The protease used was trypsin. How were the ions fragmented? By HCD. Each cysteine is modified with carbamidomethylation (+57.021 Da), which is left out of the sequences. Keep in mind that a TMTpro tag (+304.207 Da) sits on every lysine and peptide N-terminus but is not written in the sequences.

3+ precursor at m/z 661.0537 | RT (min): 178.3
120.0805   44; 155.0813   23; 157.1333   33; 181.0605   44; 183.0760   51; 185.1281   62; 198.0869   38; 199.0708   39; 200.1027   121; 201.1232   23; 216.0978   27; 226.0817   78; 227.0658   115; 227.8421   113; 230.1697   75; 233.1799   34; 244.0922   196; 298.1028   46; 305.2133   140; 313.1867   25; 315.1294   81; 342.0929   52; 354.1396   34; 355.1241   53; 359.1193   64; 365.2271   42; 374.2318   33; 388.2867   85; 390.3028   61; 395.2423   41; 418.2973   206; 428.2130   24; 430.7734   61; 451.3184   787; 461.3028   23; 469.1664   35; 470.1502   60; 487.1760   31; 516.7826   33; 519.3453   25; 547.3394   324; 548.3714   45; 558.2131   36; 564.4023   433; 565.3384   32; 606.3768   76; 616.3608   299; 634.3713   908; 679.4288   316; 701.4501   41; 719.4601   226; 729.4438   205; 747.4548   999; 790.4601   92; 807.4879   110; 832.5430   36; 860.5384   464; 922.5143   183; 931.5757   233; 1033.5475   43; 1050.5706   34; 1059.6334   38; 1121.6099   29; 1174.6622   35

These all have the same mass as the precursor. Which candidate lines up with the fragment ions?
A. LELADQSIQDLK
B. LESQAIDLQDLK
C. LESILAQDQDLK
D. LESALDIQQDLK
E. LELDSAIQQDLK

Answer: C
How many b and y ions match? 7 for A, 8 for B, 15 for C, 8 for D and 7 for E.

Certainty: near certain
Assigned peaks: y1 451.3184 | y2 564.4023 | y3 679.4288 | y4 807.4879 | y5 922.5143 | y6 1050.5706 | y7 1121.6099 | b1 418.2973 | b2 547.3394 | b3 634.3713 | b4 747.4548 | b5 860.5384 | b6 931.5757 | b7 1059.6334 | b8 1174.6622 | y4-NH3 790.4601 | y4-H2O++ 395.2423 | y6-NH3 1033.5475 | y6-H2O++ 516.7826 | b3-H2O 616.3608 | b4-H2O 729.4438 | a1 390.3028 | a2 519.3453 | a3 606.3768 | a4 719.4601 | a5 832.5430 | internal-LA-CO 157.1333 | internal-LA 185.1281 | internal-AQ 200.1027 | internal-SI 201.1232 | internal-QD-CO 216.0978 | internal-QD 244.0922 | internal-LAQ 313.1867 | internal-AQD 315.1294 | internal-DQD 359.1193 | internal-LAQD 428.2130 | internal-QDQD 487.1760 | cleaved tag 305.2133